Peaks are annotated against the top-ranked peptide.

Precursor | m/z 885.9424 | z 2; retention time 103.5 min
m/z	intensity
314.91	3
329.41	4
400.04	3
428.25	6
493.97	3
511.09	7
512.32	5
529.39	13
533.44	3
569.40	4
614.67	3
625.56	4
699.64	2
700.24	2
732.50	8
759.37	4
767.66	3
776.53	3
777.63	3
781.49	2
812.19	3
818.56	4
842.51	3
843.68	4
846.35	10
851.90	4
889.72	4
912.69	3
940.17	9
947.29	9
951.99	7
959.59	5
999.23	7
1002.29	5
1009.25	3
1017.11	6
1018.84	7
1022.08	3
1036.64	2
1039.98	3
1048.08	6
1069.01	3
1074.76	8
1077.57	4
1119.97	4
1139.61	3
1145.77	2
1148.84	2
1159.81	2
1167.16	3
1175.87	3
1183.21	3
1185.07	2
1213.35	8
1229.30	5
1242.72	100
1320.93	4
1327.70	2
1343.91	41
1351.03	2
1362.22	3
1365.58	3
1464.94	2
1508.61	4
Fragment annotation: y11 = 1242.72, y12 = 1343.91, b5 = 529.39, y5 = 732.50, y9 = 1074.76, b4 = 428.25, y8 = 959.59, y4 = 569.40, y10 = 1145.77
Putative peptide: ISNITPADAGVYYC[Carbamidomethyl]VK
P(correct): 0.99
Modifications: carbamidomethylation on C14
Monoisotopic mass: 1769.8658 Da
Mass error: +2.5 ppm
Share of listed intensity explained: 46%
Bonds covered: 7 of 15
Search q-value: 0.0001
Order not shown by the fragments: I1-I4, A9-V11, Y13-K16

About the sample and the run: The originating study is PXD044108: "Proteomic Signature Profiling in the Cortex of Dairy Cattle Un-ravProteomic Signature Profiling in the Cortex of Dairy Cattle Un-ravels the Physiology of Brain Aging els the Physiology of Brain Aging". The sample comes from Bos taurus. Conditions of this sample: material: brain cortex; health: healthy; treatment: adult (7-12 years). The protease used was trypsin. Acquisition details: instrument LTQ Orbitrap, fragmentation CID. Expect fragment mass errors of up to 0.5 m/z.